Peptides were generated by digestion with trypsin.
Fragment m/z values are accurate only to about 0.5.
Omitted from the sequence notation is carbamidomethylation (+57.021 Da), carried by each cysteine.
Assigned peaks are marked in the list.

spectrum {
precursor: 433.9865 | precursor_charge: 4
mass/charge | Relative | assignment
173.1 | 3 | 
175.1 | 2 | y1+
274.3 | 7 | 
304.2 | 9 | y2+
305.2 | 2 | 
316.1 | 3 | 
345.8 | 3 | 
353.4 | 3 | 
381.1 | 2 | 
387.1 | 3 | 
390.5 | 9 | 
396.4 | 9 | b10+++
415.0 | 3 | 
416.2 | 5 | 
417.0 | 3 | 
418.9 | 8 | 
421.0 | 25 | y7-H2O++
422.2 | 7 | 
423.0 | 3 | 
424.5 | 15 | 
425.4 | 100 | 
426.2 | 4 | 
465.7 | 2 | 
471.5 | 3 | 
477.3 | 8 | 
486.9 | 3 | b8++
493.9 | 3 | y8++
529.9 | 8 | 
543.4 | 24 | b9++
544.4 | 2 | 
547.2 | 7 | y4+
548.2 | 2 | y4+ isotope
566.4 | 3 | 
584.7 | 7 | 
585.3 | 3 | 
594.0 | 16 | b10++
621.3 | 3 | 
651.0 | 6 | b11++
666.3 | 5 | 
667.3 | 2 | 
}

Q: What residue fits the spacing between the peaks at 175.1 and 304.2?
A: A difference of 129.1 is observed; it matches glutamate (E), residue mass 129.0.

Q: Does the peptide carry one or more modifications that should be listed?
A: No modifications to list.

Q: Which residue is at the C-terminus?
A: It is arginine (R).

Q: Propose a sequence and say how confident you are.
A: KLVENYKPLTNEER
Reliability: firm
Not ruled out: -

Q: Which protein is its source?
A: 14-3-3 protein zeta (CGI_10014966, K1P9N7), residues 30 to 43.